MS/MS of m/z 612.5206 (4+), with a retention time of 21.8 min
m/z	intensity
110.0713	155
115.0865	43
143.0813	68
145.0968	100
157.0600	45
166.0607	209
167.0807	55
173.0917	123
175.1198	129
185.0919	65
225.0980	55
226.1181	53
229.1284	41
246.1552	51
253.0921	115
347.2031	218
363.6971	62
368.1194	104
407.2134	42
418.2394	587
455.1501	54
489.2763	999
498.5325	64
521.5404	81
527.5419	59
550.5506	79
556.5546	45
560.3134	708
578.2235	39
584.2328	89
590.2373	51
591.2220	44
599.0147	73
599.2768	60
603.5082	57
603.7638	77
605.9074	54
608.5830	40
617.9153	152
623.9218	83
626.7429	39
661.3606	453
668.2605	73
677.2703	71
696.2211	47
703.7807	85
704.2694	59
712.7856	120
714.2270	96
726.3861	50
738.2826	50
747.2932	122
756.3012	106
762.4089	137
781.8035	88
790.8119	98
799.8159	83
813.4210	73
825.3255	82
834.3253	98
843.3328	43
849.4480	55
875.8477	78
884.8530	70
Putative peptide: [+27.9949]-HSDSGSDSKHDATASSSTTAAATAR - 80%; else HS[+27.9949]DSGSDSKHDATASSSTTAAATAR - 5%; else anything else - 15%
The peaks do not settle the modification site.
Measured neutral mass: 2446.053 Da
Matched peaks, taking the likeliest candidate: H immonium 110.0713; int AA-CO 115.0865; int AA 143.0813; int AT-CO 145.0968; b1 166.0607; int AT 173.0917; y1 175.1198; a2 225.0980; y2-NH3 229.1284; y2 246.1552; b2 253.0921; y3 347.2031; b3 368.1194; y4 418.2394; b4 455.1501; y5 489.2763; y6 560.3134; b11^2+ 591.2220; b12^2+ 626.7429; y7 661.3606; b13-H2O^2+ 668.2605; b13^2+ 677.2703; b7-H2O 696.2211; b14-H2O^2+ 703.7807; b14-NH3^2+ 704.2694; b14^2+ 712.7856; b7 714.2270; b15-H2O^2+ 747.2932; b15^2+ 756.3012; y8 762.4089; b16-H2O^2+ 790.8119; b16^2+ 799.8159; b17-H2O^2+ 834.3253; b17^2+ 843.3328; y9 849.4480; b18-H2O^2+ 884.8530

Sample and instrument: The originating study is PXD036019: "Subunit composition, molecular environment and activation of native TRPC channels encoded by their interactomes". The study covers Mus musculus and Rattus norvegicus. Experimental condition: material: brain plasma membrane-enriched fraction; genotype: TRPC1 knockout; treatment: affinity purification with anti-TRPC1 antibodies (1A+1B); extract: solubilised in ComplexioLyte CL-91. The digestion used trypsin.